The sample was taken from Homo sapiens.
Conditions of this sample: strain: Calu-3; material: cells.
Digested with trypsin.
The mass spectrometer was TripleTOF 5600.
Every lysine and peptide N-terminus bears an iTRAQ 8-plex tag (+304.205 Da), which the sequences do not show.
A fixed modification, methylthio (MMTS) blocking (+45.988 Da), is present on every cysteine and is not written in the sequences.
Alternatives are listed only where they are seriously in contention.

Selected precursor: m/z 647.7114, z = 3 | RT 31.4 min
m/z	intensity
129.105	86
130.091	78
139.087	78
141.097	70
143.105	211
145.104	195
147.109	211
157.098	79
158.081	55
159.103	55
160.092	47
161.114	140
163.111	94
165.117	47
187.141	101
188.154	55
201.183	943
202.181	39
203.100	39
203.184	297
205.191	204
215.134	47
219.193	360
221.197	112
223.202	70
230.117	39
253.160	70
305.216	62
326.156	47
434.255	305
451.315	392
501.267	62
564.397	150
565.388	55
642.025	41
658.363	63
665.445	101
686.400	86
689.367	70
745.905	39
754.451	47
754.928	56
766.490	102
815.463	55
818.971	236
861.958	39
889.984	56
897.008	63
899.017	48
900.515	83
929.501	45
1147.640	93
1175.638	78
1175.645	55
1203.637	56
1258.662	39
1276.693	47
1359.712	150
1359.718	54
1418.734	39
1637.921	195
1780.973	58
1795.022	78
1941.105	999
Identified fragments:
434.26	b1
451.32	y1
564.40	y2
642.03	parent-NH3+++
665.45	y3
689.37	b9++
745.91	b10++
754.45	y10++
766.49	y4
815.46	b4-NH3
929.50	b5-NH3
1147.64	a7
1175.64	b7
1258.66	b8-H2O
1276.69	b8
1359.72	b9-H2O
1941.11	parent
Possible identities:
1) ELRENTQTTIK (very high, 99%)
Modified residues: only the fixed ones | Calculated monoisotopic mass: 1940.1152 Da | Precursor mass error: -1.5 ppm | Backbone bonds with an ion: 5 of 10 | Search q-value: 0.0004 | Source protein: Heterogeneous nuclear ribonucleoprotein K (HNRNPK, P61978) | Protein positions: 169-179 | Residues whose order the peaks leave open: L2-Q7